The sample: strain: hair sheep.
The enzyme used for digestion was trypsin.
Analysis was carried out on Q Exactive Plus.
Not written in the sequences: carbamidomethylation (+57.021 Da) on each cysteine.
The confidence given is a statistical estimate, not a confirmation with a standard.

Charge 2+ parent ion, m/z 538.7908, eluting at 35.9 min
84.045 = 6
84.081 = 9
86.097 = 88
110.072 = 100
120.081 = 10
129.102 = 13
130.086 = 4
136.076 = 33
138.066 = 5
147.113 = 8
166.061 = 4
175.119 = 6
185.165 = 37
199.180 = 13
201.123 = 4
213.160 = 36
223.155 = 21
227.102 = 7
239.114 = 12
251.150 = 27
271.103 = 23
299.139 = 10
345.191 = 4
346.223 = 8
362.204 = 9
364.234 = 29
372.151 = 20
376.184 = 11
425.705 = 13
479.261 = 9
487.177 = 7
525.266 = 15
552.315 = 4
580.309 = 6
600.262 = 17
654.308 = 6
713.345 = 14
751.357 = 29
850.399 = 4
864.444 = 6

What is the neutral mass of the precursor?
In daltons, 1075.567, from (m/z − 1.00728) × 2.

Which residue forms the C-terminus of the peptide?
The residue is aspartate (D).

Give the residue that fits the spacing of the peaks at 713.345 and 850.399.
Spacing 137.054 -> histidine (H), residue mass 137.059.

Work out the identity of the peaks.
y2 (271.103); y3 (372.151); y4 (487.177); y5 (600.262); y6 (713.345); y7 (850.399); y7++ (425.705); b3 (364.234); b3-H2O (346.223); a2 (199.180); LH-CO internal (223.155); TH internal (239.114); LH internal (251.150); HILD internal (479.261); immonium L/I (86.097); immonium H (110.072)

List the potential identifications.
ILHILDTHD [99%]

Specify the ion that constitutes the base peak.
Ion immonium H is the peak at m/z 110.072: the immonium ion of histidine.

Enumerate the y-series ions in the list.
y2, y3, y4, y5, y6 and y7.